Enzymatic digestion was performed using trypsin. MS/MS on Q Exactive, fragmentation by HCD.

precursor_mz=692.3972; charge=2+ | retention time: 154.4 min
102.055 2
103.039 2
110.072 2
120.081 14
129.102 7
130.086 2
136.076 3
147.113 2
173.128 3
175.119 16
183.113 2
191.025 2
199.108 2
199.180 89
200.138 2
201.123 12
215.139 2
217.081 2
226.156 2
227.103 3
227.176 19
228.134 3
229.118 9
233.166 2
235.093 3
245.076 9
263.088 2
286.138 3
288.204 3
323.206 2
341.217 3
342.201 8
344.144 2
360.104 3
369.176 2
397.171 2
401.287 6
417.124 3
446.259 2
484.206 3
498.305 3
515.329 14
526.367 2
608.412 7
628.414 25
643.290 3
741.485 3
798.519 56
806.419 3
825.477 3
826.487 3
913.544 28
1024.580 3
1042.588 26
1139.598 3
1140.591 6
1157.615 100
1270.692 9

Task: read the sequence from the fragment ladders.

The precursor's neutral mass is 1382.780 Da, given m/z 692.3972 and charge 2+.

We read the y series from the C-terminus, starting from water plus a proton (19.018):
y1 175.119: +156.101 = R
y2 288.204: +113.085 = L/I
y3 401.287: +113.083 = L/I
y4 515.329: +114.042 = N
y5 628.414: +113.085 = L/I
y7 798.519: +170.105 = a mass that would fit A + V, or G + L/I
y8 913.544: +115.025 = D
y9 1042.588: +129.044 = E
y10 1157.615: +115.027 = D
y11 1270.692: +113.077 = L/I
Spacing between the final y ion and MH+: 113.10 = L/I

b series | from N-terminus | start H+ (1.007):
b2 227.176: +226.169 = possibly L/I + L/I
b3 342.201: +115.025 = D
b 643.290: +301.089 = a mass that would fit D + W

From b 643.290, y 798.519 and the neutral mass: 57.01 = G
From b 643.290, y 628.414 and the neutral mass: 113.09 = L/I

Spectrum assigned to IIDEDGLLNLIR (calc. 1382.777 Da). The mass differences alone cannot distinguish L from I.

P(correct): 99%
Labelled peaks: imm(E) 102.055; y1 175.119; a2 199.180; internal LN-CO 200.138; internal ID-CO 201.123; internal DE-CO 217.081; b2 227.176; internal LN 228.134; internal ID 229.118; internal DE 245.076; internal DGL 286.138; y2 288.204; internal LLN 341.217; b3 342.201; internal DED 360.104; y3 401.287; internal DEDG 417.124; y4-NH3 498.305; y4 515.329; y5 628.414; b6 643.290; y7 798.519; y8 913.544; y9-H2O 1024.580; y9 1042.588; y10-H2O 1139.598; y10-NH3 1140.591; y10 1157.615; y11 1270.692